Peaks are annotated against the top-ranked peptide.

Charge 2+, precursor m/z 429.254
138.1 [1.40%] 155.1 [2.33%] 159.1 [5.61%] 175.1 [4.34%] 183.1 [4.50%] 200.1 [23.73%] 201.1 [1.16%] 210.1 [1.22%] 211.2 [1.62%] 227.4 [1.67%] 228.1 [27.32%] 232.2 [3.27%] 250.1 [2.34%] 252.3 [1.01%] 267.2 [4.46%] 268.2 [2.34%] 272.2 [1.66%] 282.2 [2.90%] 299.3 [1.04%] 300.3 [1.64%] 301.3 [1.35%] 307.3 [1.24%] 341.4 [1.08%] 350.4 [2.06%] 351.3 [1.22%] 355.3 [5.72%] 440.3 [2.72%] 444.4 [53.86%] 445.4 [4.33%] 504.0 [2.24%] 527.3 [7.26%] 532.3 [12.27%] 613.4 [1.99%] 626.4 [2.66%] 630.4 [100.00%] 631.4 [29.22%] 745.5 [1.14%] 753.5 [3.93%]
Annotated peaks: 159.1 imm W, 175.1 y1, 200.1 a2, 228.1 b2, 232.2 y2, 444.4 y4, 445.4 y4 M+1, 527.3 b4, 626.4 b5, 630.4 y5, 631.4 y5 M+1
ID: NLWIVGR
Conf.: 0.99
Calculated mass: 856.4919 Da; Explained intensity: 79%; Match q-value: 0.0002; Stretches of unproven order: N1-L2

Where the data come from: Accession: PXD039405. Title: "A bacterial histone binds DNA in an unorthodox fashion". Conditions of this sample: organism: Bdellovibrio bacteriovorus; material: cells; extract: sucrose gradient top fraction (soluble cytosolic proteins); method: LTQ Orbitrap Velos, CID, 120 min stepped gradient. The proteins had been digested by trypsin. Fragmented using CID. Fragment m/z values are accurate only to about 0.5.